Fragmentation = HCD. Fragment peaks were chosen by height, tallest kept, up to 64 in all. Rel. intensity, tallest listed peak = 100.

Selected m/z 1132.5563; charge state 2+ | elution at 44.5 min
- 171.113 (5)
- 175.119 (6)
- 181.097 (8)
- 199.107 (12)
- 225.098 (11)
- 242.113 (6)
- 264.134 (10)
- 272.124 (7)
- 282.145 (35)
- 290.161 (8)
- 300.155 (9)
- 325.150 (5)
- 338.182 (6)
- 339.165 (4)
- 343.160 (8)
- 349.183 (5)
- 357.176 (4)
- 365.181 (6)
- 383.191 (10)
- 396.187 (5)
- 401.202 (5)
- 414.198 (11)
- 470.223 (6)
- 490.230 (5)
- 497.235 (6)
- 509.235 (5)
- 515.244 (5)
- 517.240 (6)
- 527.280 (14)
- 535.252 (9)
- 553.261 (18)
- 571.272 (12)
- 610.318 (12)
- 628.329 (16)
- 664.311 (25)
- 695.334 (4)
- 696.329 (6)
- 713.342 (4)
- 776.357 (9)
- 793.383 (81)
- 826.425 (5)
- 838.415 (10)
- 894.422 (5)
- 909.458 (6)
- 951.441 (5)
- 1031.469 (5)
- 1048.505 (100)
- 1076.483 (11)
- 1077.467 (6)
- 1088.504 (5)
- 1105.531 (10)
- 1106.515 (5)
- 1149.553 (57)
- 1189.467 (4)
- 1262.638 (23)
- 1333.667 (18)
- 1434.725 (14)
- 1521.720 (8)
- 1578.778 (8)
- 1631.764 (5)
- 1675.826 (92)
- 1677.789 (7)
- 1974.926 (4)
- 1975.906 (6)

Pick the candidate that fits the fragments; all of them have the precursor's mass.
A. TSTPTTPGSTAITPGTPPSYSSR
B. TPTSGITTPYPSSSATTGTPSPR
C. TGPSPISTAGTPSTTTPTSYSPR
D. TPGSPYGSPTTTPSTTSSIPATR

Which one? A, TSTPTTPGSTAITPGTPPSYSSR.

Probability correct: 99%
Assigned peaks: 175.119 = y1; 349.183 = y3; 696.329 = y6; 793.383 = y7; 894.422 = y8; 1048.505 = y10; 1149.553 = y11; 1262.638 = y12; 1333.667 = y13; 1434.725 = y14; 1578.778 = y16; 1675.826 = y17; 838.415 = y17(2+); 776.357 = y7-17; 1031.469 = y10-17; 272.124 = b3-18; 470.223 = b5-18; 571.272 = b6-18; 171.113 = int(TP-28); 181.097 = int(TP-18); 199.107 = int(TP); 242.113 = int(PGS); 264.134 = int(PPS-18); 282.145 = int(PPS); 300.155 = int(TPT); 343.160 = int(TPGS); 357.176 = int(TTPG); 383.191 = int(TPPS); 401.202 = int(TPTT); 414.198 = int(PGSTA); 527.280 = int(PGSTAI)